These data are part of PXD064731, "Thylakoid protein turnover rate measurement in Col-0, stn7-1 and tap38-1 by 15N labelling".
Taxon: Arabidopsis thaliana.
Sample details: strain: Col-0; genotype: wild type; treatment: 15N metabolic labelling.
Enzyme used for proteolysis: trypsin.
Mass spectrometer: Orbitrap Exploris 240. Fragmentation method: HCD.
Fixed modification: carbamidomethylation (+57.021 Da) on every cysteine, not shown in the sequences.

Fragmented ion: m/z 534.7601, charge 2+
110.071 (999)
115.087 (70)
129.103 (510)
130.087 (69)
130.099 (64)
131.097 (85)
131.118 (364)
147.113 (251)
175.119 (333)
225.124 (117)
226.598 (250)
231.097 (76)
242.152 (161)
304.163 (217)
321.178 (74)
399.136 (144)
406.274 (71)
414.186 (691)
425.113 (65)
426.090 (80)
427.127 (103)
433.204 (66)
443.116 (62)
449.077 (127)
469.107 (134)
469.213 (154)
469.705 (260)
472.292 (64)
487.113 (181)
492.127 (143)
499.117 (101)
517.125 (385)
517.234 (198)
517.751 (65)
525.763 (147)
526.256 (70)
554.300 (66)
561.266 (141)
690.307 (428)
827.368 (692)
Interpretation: LQHEQEER
Confidence in the match: 0.99
Chemical formula: C43H69N15O17
Theoretical neutral mass: 1067.4996 Da
Precursor error: +5.7 ppm
Share of listed intensity explained: 51%
Annotated peaks: 110.071: immonium H, 827.368: y6, 414.186: y6++, 690.307: y5, 175.119: y1, 469.705: y7-NH3++, 304.163: y2, 242.152: b2, 469.213: y7-H2O++, 561.266: y4, 225.124: b2-NH3, 433.204: y3